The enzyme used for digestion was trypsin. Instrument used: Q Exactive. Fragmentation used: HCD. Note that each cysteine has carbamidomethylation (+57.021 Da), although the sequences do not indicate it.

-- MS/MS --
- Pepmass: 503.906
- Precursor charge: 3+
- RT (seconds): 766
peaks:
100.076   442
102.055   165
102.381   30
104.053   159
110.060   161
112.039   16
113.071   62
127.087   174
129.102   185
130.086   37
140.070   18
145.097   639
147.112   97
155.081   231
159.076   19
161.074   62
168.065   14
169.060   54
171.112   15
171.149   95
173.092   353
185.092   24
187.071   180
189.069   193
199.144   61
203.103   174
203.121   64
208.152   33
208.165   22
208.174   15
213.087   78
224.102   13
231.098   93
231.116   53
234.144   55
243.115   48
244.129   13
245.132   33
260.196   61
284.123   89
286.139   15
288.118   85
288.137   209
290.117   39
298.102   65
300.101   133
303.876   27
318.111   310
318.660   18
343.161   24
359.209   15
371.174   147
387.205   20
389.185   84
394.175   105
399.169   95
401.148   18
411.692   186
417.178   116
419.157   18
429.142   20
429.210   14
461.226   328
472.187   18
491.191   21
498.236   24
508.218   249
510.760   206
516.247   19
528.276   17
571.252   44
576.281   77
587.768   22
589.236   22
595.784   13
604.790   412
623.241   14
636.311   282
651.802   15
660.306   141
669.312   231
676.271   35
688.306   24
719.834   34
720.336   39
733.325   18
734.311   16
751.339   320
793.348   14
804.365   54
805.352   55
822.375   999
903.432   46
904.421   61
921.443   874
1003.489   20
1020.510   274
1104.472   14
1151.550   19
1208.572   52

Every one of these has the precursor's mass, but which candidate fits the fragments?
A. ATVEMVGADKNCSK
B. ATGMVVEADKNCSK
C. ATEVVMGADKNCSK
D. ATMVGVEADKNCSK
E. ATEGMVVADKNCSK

Candidate E, ATEGMVVADKNCSK. How many b and y ions match? 12 for A, 12 for B, 14 for C, 12 for D and 20 for E.

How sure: 99%
Matched peaks:
y7	822.375
y8	921.443
a2	145.097
y11^2+	604.790
b2	173.092
y8^2+	461.226
y6	751.339
internal EGM	318.111
y5	636.311
y9	1020.510
y4	508.218
b2-18	155.081
y12^2+	669.312
internal GMV	288.137
y9^2+	510.760
internal GM	189.069
y7^2+	411.692
y1-18	129.102
internal EG	187.071
internal TE-28	203.103
immonium E	102.055
immonium M	104.053
y12-18^2+	660.306
internal EGM-18	300.101
internal EGMV	417.178
y3	394.175
y1	147.112
internal VV-28	171.149
internal TE	231.098
b3-18	284.123
internal TEG	288.118
internal TE-18	213.087
y10^2+	576.281
internal MV-28	203.121
internal GM-28	161.074
internal VV	199.144
y8-17	904.421
y2	234.144
y7-17	805.352
internal EG-18	169.060
y7-18	804.365
internal MV	231.116
y11	1208.572
y8-18	903.432
b6-18	571.252
y13^2+ isotope	720.336
y1-17	130.086
y13^2+	719.834
y4-17	491.191
internal GMVV	387.205
y9-17	1003.489
y10	1151.550
internal EG-28	159.076
b5-18	472.187
internal TEGM	419.157
y6-18	733.325
y5^2+	318.660
y6-17	734.311
internal VA	171.112
internal VAD	286.139
internal ADKN	429.210
y11-18^2+	595.784
internal DK	244.129